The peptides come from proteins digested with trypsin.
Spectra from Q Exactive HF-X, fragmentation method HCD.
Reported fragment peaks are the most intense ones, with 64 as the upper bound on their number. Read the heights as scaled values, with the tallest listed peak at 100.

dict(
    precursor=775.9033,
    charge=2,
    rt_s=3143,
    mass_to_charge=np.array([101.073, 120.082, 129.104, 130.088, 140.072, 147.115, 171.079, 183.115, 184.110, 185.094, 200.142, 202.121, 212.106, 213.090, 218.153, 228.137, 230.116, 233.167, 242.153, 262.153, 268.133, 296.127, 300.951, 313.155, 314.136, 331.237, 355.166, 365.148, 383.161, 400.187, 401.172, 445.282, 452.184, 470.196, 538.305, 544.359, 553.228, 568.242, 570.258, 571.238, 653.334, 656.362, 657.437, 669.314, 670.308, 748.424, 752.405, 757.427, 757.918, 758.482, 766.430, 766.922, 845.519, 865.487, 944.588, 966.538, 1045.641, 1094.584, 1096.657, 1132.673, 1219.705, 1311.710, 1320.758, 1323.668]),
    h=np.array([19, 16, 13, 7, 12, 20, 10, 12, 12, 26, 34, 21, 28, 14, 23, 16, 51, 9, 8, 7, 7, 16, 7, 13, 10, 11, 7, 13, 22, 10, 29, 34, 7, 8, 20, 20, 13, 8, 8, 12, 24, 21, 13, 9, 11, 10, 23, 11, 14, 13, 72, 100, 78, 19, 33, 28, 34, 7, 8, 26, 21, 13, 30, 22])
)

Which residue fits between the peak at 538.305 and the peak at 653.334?
The gap is 115.029, which matches aspartate (D), residue mass 115.027.

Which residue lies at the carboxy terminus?
The residue is arginine (R).

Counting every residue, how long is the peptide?
13 residues.

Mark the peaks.
262.153 [y2], 538.305 [y4], 653.334 [y5], 752.405 [y6], 865.487 [y7], 966.538 [y8], 1323.668 [y11], 228.137 [b2], 568.242 [b5-NH3], 101.073 [a1], 200.142 [a2]

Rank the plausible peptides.
QVDNQTLVDYLSR
Chance of being right: 99%
Probable second peptide in the scan: QTTSSTVSTLVNLAK (2+, m/z 775.44): 147.115 [y1], 218.153 [y2], 230.116 [b2], 331.237 [y3], 445.282 [y4], 657.437 [y6], 758.482 [y7], 845.519 [y8], 944.588 [y9], 1045.641 [y10], 1132.673 [y11], 1219.705 [y12], 1320.758 [y13]